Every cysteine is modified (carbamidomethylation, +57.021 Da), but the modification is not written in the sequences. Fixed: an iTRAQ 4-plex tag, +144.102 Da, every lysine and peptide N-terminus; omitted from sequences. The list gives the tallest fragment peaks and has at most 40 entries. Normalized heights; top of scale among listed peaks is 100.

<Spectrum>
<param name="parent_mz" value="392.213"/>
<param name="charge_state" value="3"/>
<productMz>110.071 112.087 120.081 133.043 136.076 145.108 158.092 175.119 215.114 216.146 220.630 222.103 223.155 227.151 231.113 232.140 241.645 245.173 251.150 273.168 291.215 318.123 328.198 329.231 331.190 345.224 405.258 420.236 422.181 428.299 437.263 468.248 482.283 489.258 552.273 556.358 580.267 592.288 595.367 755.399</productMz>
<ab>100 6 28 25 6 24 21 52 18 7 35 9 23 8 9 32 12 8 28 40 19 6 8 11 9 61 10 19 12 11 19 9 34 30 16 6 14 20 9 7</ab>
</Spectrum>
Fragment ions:
110.071,imm H
112.087,imm R-NH3
120.081,imm F
133.043,imm C(cam)
145.108,intact tag
158.092,y1-NH3+
175.119,y1+
215.114,y2-NH3+
223.155,LH-CO internal
232.140,y2+
241.645,y4++
245.173,a1+
251.150,LH internal
273.168,b1+
328.198,y3-NH3+
345.224,y3+
420.236,b2+
482.283,y4+
552.273,a3+
580.267,b3+
595.367,y5+
755.399,y6+
Best match: QFCLHLGR
Estimated confidence: 0.99
Share of listed intensity explained: 71%; Backbone bonds with an ion: 7 of 7; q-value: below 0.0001; Species: Mus musculus; Residues the ladder does not order: none

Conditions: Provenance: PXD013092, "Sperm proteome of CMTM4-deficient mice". Species: Mus musculus. Sample conditions: material: sperm; itraq mix: Cmtm4 knockout and wild type. Proteins were digested with trypsin. MS/MS acquired on Q Exactive.